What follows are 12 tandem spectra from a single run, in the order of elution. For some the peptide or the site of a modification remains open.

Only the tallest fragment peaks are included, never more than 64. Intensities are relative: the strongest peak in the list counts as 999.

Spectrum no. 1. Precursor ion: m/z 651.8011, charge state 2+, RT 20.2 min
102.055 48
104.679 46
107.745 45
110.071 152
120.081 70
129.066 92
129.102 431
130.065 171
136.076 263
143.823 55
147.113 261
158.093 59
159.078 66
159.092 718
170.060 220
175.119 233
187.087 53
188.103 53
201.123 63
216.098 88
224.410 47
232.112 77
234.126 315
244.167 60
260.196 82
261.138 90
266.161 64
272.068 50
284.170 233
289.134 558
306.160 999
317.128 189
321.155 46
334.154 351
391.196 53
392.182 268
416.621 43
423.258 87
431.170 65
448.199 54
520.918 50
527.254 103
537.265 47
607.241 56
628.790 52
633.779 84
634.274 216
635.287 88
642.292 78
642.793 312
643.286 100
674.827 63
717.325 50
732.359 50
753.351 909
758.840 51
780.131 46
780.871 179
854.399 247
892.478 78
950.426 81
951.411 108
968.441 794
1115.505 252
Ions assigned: y1 +K at 147.113 | y2 +H at 284.170 | y4 +NE at 527.254 | y6 +PE at 753.351 | y7 +T at 854.399 | y8 +N at 968.441 | y9 +F at 1115.505 | b2 +WF at 334.154 | b3 +N at 448.199 | y1-H2O at 129.102 | y2-H2O at 266.161 | y8-H2O at 950.426 | y8-NH3 at 951.411 | b3-NH3 at 431.170 | a2 at 306.160 | precursor-H2O²⁺ at 642.292 | precursor-NH3²⁺ at 642.793 | int. NT-CO at 188.103 | int. NT at 216.098 | E immonium at 102.055 | H immonium at 110.071 | F immonium at 120.081 | W immonium at 159.092
Potential peptides:
  WFNTPENEHK via the M+1 peak (confidence 99%)
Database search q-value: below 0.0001
Source protein: Enoyl-[acyl-carrier-protein] reductase, mitochondrial (PSYICH_LOCUS12190, A0A9P0D8H7)

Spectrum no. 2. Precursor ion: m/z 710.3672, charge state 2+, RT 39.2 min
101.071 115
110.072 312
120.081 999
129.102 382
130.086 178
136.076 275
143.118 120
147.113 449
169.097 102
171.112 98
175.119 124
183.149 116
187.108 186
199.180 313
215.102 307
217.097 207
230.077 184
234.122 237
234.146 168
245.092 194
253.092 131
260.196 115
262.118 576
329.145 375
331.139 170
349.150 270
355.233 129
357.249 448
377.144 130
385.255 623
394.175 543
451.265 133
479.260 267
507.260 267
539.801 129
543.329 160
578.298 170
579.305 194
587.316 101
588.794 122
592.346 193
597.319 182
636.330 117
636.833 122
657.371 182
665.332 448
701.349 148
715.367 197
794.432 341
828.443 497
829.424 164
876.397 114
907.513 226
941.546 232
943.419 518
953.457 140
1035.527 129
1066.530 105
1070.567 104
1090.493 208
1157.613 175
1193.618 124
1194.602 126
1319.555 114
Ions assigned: y1 +K at 147.113 | y2 +L at 260.196 | y3 +P at 357.249 | y4 +W at 543.329 | y5 +N at 657.371 | y6 +H at 794.432 | y7 +L at 907.513 | y8 +Y at 1070.567 | y9 +S at 1157.613 | y9²⁺ at 579.305 | y10²⁺ +N at 636.330 | b2 +FN at 262.118 | b3 +S at 349.150 | b7 at 876.397 | y1-H2O at 129.102 | y1-NH3 at 130.086 | b2-NH3 at 245.092 | b3-H2O at 331.139 | a2 at 234.122 | precursor-NH3²⁺ at 701.349 | H immonium at 110.072 | F immonium at 120.081 | Y immonium at 136.076 | y10²⁺ iso1 at 636.833
Potential peptides:
  FNSYLHNWPLK via the M+1 peak (confidence 99%)
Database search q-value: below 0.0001
Source protein: Fatty acyl-CoA reductase (PSYICH_LOCUS10074, A0A9P0D4R5)

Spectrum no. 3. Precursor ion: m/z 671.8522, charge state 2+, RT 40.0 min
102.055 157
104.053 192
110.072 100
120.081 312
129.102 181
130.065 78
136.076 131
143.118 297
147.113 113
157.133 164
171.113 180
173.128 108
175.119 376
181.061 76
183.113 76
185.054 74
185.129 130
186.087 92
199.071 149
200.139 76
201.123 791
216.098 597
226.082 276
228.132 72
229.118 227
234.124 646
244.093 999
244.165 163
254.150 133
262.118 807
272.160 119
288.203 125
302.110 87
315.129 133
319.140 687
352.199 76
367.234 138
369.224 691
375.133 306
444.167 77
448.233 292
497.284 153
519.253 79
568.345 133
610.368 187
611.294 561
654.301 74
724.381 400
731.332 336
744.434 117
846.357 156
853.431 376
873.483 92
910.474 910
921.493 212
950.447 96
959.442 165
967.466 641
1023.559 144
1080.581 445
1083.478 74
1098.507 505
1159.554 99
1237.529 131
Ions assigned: y1 +R at 175.119 | y3 +PP at 369.224 | y4 +Q at 497.284 | y5 +I at 610.368 | y8 +GQD at 910.474 | y9 +I at 1023.559 | y10 +G at 1080.581 | b2 +NF at 262.118 | b3 +G at 319.140 | y3-NH3 at 352.199 | b3-NH3 at 302.110 | a2 at 234.124 | F immonium at 120.081
Potential peptides:
  NFGIGQDIQPPR via the M+1 peak (confidence 99%)
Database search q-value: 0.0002
Source protein: 60S ribosomal protein L7a (PSYICH_LOCUS13198, A0A9P0D8N5)

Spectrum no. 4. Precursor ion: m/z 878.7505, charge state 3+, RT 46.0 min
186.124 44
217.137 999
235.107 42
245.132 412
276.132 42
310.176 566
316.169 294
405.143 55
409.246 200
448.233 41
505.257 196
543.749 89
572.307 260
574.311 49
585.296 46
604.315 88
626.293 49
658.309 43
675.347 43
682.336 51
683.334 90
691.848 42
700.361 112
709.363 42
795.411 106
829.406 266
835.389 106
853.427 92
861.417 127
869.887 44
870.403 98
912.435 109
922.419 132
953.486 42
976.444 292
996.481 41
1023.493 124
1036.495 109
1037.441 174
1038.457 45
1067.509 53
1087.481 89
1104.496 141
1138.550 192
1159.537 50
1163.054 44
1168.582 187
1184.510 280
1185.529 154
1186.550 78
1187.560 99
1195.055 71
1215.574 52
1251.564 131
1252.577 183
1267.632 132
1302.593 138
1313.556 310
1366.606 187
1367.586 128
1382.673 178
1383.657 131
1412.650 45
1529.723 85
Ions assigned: y2 +YK at 310.176 | y3 +V at 409.246 | y4 +Y at 572.307 | y5 +Q at 700.361 | y6 +E at 829.406 | y7 +M[Oxidation] at 976.444 | y8 +Q at 1104.496 | y9 +F at 1251.564 | y9²⁺ at 626.293 | y10 +D at 1366.606 | y20²⁺ at 1159.537 | y21²⁺ +A at 1195.055 | b2 +ML at 245.132 | b3 +A at 316.169 | b7 at 682.336 | b8 +L at 795.411 | b10 +GT at 953.486 | b12 +TN at 1168.582 | b13 +V at 1267.632 | b14 +D at 1382.673 | b14²⁺ at 691.848 | b15 +F at 1529.723 | y5-NH3 at 683.334 | y8-NH3 at 1087.481 | y8-H2O²⁺ at 543.749 | y10-CH4SO at 1302.593 | y17-NH3²⁺ at 1036.495 | y21-CH4SO²⁺ at 1163.054 | y21-NH3²⁺ at 1186.550 | a2 at 217.137 | int. FQ at 276.132 | int. QM[Oxidation]E at 405.143 | y9 iso1 at 1252.577
Potential peptides:
  MLAAGTHLGTTNVDFQM[Oxidation]EQYVYK via the M+1 peak (confidence 99%)
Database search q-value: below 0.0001
Source protein: Small ribosomal subunit protein uS2 (PSYICH_LOCUS10625, A0A9P0GHB9)

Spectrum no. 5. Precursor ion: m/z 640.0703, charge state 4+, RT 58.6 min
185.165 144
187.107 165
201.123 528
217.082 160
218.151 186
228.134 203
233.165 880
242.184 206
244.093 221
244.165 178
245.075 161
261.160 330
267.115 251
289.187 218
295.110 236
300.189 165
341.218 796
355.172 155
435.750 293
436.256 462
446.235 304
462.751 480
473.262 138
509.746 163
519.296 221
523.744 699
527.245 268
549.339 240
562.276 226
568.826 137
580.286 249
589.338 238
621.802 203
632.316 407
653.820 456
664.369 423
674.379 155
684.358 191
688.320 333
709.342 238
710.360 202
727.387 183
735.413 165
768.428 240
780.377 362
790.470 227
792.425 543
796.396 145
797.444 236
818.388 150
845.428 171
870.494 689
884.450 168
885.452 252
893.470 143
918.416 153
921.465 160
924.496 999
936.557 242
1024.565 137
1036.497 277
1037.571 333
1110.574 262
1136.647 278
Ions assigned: y2 +AK at 218.151 | y3 +A at 289.187 | y4 +F at 436.256 | y5 +I at 549.339 | y6 +D at 664.369 | y7 +A at 735.413 | y8 +G at 792.425 | y9 +E at 921.465 | y10 +D at 1036.497 | b2 +LF at 261.160 | b11²⁺ at 653.820 | b12²⁺ +L at 710.360 | b14²⁺ +TD at 818.388 | b21³⁺ at 780.377 | y2-NH3 at 201.123 | y10-H2O²⁺ at 509.746 | a2 at 233.165 | int. GAD at 244.093 | int. VQL at 341.218
Potential peptides:
  LFPDQHHFGVQLTDEGADIFAAK via the M+1 peak (confidence 99%)
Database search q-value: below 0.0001
Source protein: Large ribosomal subunit protein uL15m (PSYICH_LOCUS8606, A0A9P0D053)

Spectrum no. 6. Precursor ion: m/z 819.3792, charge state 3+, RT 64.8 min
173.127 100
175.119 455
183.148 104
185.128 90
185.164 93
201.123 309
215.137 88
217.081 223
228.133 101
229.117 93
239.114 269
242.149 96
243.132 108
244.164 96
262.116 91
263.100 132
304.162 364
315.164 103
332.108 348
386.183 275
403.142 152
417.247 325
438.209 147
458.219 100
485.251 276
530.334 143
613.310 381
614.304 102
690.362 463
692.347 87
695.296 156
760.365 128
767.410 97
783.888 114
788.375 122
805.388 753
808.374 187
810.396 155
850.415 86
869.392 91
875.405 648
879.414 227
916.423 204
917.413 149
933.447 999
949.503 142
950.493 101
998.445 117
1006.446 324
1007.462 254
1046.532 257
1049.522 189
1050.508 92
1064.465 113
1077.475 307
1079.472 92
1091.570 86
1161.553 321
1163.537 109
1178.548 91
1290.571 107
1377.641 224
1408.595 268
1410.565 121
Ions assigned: y1 +R at 175.119 | y2 +E at 304.162 | y3 +L at 417.247 | y4 +L at 530.334 | y5 +C[Carbamidomethyl] at 690.362 | y6 +D at 805.388 | y7 +Q at 933.447 | y8 +I at 1046.532 | y9 +D at 1161.553 | y11 +SE at 1377.641 | b2 +TH at 239.114 | b3 +F at 386.183 | b4 +V at 485.251 | b4²⁺ at 243.132 | b5 +Q at 613.310 | b7 +FD at 875.405 | b7²⁺ at 438.209 | b8 +M at 1006.446 | b9 +A at 1077.475 | b12 +SED at 1408.595 | y7-NH3 at 916.423 | y7-H2O²⁺ at 458.219 | int. DI-CO at 201.123 | int. SE at 217.081 | int. VQ at 228.133 | int. DI at 229.117 | int. IQ at 242.149 | int. SED at 332.108
Potential peptides:
  THFVQFDMASEDIQDC[Carbamidomethyl]LLER via the M+2 peak (confidence 99%)
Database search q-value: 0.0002
Source protein: Juvenile hormone acid methyltransferase (PSYICH_LOCUS10097, A0A9P0GG64)

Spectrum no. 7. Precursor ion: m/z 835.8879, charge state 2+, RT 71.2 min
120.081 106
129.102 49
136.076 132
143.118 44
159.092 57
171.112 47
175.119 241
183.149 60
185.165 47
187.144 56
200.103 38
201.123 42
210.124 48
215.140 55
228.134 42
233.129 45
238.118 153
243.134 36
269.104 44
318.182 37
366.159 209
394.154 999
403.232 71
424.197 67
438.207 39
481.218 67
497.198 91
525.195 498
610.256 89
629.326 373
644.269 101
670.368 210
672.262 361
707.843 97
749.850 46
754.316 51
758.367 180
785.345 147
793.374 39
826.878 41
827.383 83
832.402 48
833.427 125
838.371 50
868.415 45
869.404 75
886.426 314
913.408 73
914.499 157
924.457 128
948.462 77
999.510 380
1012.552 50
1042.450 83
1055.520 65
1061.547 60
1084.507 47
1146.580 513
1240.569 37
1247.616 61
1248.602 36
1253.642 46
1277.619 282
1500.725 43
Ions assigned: y1 +R at 175.119 | y3 +ID at 403.232 | y5 +PE at 629.326 | y6 +E at 758.367 | y7 +Q at 886.426 | y8 +L at 999.510 | y9 +F at 1146.580 | y10 +M at 1277.619 | y11²⁺ +H at 707.843 | b3 +C[Pyro-carbamidomethyl]LH at 394.154 | b4 +M at 525.195 | b5 +F at 672.262 | b6 +L at 785.345 | b7 +Q at 913.408 | b8 +E at 1042.450 | y7-H2O at 868.415 | y7-NH3 at 869.404 | a3 at 366.159 | a4 at 497.198 | a5 at 644.269 | precursor-H2O²⁺ at 826.878 | int. EI-CO at 215.140 | int. EI at 243.134 | int. HM at 269.104 | F immonium at 120.081
Potential peptides:
  C[Pyro-carbamidomethyl]LHMFLQEPEIDR (confidence 75%)

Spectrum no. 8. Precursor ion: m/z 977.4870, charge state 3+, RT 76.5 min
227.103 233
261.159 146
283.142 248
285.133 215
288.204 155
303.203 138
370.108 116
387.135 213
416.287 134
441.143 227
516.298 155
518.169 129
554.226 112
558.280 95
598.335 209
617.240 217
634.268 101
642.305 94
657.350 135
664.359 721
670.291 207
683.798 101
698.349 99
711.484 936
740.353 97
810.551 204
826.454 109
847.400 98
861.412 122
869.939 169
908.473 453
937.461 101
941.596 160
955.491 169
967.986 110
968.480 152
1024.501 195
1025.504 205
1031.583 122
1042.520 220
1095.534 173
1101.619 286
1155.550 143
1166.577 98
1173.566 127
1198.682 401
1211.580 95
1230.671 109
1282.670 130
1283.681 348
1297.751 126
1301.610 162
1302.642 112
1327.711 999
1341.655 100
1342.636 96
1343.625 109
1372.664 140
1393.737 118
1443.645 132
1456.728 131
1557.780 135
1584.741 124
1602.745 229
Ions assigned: y3 +GVK at 303.203 | y4 +L at 416.287 | y7 +PVV at 711.484 | y8 +V at 810.551 | y9 +M at 941.596 | y10 +C[Carbamidomethyl] at 1101.619 | y11 +E at 1230.671 | y12 +P at 1327.711 | y12²⁺ at 664.359 | y13 +E at 1456.728 | y14 +T at 1557.780 | y21²⁺ at 1166.577 | b2 +FH at 285.133 | b5 +SIL at 598.335 | b7 +ID at 826.454 | b8 +E at 955.491 | b9 +S at 1042.520 | b10 +M at 1173.566 | b11 +Q at 1301.610 | b12 +A at 1372.664 | b14 +TE at 1602.745 | b24²⁺ at 1342.636 | y16-H2O²⁺ at 869.939 | b8-H2O at 937.461 | b9-H2O at 1024.501 | b10-H2O at 1155.550 | b11-H2O²⁺ at 642.305 | b14-H2O at 1584.741 | int. EP at 227.103 | int. PEC[Carbamidomethyl] at 387.135 | int. PEC[Carbamidomethyl]MV at 617.240 | b9-H2O iso1 at 1025.504
Potential peptides:
  FHSILIDESMQATEPEC[Carbamidomethyl]MVPVVLGVK via the M+1 peak (confidence 99%)
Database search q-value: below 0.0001
Source protein: DNA helicase (PSYICH_LOCUS12011, A0A9P0D4X0)

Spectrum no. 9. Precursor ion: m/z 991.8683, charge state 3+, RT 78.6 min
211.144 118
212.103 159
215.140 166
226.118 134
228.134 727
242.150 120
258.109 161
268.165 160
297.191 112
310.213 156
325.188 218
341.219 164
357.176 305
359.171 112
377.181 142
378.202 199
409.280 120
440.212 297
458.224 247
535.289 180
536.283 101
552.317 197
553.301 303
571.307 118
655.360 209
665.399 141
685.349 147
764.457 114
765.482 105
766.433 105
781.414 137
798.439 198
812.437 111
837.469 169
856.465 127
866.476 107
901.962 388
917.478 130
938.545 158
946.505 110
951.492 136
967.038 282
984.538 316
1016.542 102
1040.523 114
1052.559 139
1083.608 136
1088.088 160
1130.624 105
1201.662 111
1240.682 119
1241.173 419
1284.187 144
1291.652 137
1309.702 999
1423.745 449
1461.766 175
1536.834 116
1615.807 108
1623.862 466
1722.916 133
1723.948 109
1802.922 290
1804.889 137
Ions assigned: y6 at 766.433 | y7 +A at 837.469 | y8 +F at 984.538 | y9 +V at 1083.608 | y11 +PE at 1309.702 | y11²⁺ at 655.360 | y12 +N at 1423.745 | y13 +L at 1536.834 | y14 +S at 1623.862 | y14²⁺ at 812.437 | y15 +V at 1722.916 | y17²⁺ +PL at 967.038 | y19²⁺ +GN at 1052.559 | y20²⁺ +A at 1088.088 | y22²⁺ +NI at 1201.662 | b2 +NL at 228.134 | b3 +E at 357.176 | b4 +T at 458.224 | b5 +L at 571.307 | b6 +N at 685.349 | b7 +I at 798.439 | b4-H2O at 440.212 | b5-H2O at 553.301 | b7-NH3 at 781.414 | int. PL at 211.144 | int. NP at 212.103 | int. TL at 215.140 | int. IAG at 242.150 | int. PLV at 310.213 | int. NPL at 325.188 | int. LNI at 341.219
Potential peptides:
  NLETLNIAGNPLVSLNPEVFANNHILR via the M+1 peak (confidence 99%)
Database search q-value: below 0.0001
Source protein: Toll-like receptor (PSYICH_LOCUS4366, A0A9P0G7V2)

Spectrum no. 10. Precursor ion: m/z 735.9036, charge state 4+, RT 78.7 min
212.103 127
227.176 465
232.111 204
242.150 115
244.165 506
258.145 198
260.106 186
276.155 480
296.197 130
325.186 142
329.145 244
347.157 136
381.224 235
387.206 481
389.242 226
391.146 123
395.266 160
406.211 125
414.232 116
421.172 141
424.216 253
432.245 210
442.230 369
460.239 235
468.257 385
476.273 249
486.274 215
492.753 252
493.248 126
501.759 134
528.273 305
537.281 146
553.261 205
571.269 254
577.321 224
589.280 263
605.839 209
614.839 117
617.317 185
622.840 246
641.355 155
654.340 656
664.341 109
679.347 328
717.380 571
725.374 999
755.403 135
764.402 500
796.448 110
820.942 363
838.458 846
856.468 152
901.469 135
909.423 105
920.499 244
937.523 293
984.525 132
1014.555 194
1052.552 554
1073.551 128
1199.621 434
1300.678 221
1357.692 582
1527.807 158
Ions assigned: y2 +PK at 244.165 | y3 +H at 381.224 | y4 +S at 468.257 | y5 +W at 654.340 | y6 +A at 725.374 | y7 +L at 838.458 | y8 +V at 937.523 | y9 +D at 1052.552 | y10 +F at 1199.621 | y11 +T at 1300.678 | y12 +G at 1357.692 | y12²⁺ at 679.347 | y14 +GL at 1527.807 | y14²⁺ at 764.402 | y15²⁺ +L at 820.942 | y16²⁺ +A at 856.468 | b2 +LL at 227.176 | b3 +C[Carbamidomethyl] at 387.206 | b4 +V at 486.274 | b5 +M at 617.317 | b9 at 1014.555 | b11²⁺ +LT at 614.839 | y8-NH3 at 920.499 | y14-H2O²⁺ at 755.403 | b11-H2O²⁺ at 605.839 | b12-H2O²⁺ at 641.355 | int. C[Carbamidomethyl]V-CO at 232.111 | int. ALG at 242.150 | int. C[Carbamidomethyl]V at 260.106 | int. C[Carbamidomethyl]VM at 391.146 | int. GTFD at 421.172
Potential peptides:
  LLC[Carbamidomethyl]VMKPATLTALGLGTFDVLAWSHPK via the M+1 peak (confidence 99%)
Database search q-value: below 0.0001
Source protein: NADH dehydrogenase [ubiquinone] 1 alpha subcomplex subunit 11 (PSYICH_LOCUS10829, A0A9P0D1J9)

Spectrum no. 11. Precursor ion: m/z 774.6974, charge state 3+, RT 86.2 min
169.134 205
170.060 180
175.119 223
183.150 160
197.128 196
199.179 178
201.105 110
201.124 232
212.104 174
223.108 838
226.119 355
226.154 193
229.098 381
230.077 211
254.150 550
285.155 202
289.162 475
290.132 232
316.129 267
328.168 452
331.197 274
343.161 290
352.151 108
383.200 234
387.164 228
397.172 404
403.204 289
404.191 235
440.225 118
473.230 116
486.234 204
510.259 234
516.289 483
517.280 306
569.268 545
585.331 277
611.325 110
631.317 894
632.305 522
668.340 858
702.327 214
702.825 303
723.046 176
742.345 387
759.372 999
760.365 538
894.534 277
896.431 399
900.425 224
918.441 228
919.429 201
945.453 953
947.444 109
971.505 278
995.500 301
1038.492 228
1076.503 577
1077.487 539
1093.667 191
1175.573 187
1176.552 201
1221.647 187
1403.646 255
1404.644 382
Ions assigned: y1 +R at 175.119 | y3 +GG at 289.162 | y4 +N at 403.204 | y5 +L at 516.289 | y6 +D at 631.317 | y7 +Q at 759.372 | y8 +W at 945.453 | y8²⁺ at 473.230 | y9 +M at 1076.503 | y10 +V at 1175.573 | y12 +PM at 1403.646 | y12²⁺ at 702.327 | b8 at 918.441 | y7-NH3 at 742.345 | b4-H2O at 387.164 | b5-H2O at 486.234 | b8-H2O at 900.425 | a2 at 223.108 | int. PGV at 254.150 | int. LNG at 285.155 | int. VPM at 328.168 | int. DLN at 343.161 | int. PGVW at 440.225 | int. PGVWE at 569.268 | int. PGVWEV at 668.340 | y12²⁺ iso1 at 702.825 | y12 iso1 at 1404.644
Potential peptides:
  SYPGVWEVPMVMWQDLNGGR via the M+1 peak (confidence 99%)
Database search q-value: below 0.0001
Source protein: Chitin-binding type-2 domain-containing protein (PSYICH_LOCUS4312, A0A9P0CRA4)

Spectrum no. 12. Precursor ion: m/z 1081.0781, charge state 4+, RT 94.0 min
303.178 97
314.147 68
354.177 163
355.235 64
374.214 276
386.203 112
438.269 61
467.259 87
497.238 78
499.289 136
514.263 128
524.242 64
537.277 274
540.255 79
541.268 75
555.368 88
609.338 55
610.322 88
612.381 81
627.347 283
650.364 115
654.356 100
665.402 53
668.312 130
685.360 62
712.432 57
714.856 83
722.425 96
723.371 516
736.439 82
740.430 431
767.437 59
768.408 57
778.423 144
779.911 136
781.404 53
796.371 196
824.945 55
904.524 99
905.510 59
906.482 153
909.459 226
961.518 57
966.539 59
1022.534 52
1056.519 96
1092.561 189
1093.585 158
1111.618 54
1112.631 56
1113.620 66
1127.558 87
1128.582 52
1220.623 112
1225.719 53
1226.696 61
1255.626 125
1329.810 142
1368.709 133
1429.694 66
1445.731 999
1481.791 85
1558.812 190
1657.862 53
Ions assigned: y2 +QR at 303.178 | y3 +A at 374.214 | y4 +Y at 537.277 | y5 +L at 650.364 | y6 +Q at 778.423 | y7 +Q at 906.482 | y8 +W at 1092.561 | y9 +Q at 1220.623 | y11 +PQ at 1445.731 | y11²⁺ at 723.371 | y12 +L at 1558.812 | y12²⁺ at 779.911 | b4 at 386.203 | b5 +Q at 514.263 | b6 +I at 627.347 | b7 +L at 740.430 | y11-NH3²⁺ at 714.856 | b5-NH3 at 497.238 | b6-H2O at 609.338 | b6-NH3 at 610.322 | b7-H2O at 722.425 | a7 at 712.432 | int. QQG at 314.147 | int. PQQ at 354.177 | int. QIL at 355.235 | int. QVLP at 438.269 | int. LPQQ at 467.259 | int. PQQW at 540.255 | int. PQQWQ at 668.312 | int. PQQWQQ at 796.371
Potential peptides:
  IQSGQILPQQWQQLFAQIIQQGQVLPQQWQQLYAQR via the M+2 peak (confidence 85%)
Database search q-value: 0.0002
Source protein: Uncharacterized protein (PSYICH_LOCUS1829, A0A9P0CFR6)

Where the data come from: Sample organism: Psylliodes chrysocephalus. The study asks whether the microRNA pathway regulates obligatory summer dormancy (aestivation) in the cabbage stem flea beetle. Female adults fed dsRNA against Dicer-1 and Drosha, or control dsRNA against GFP, were sampled before aestivation (5 days) and during aestivation (15 days), with controls also at 30 days. Whole-body proteomes were compared by label-free quantification. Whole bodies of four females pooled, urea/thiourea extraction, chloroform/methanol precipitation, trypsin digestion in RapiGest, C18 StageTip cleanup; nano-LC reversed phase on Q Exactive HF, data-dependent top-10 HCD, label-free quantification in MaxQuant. Sample details: material: whole body, adult females (pool of 4). The peptides result from digestion with trypsin. Fragmentation = HCD.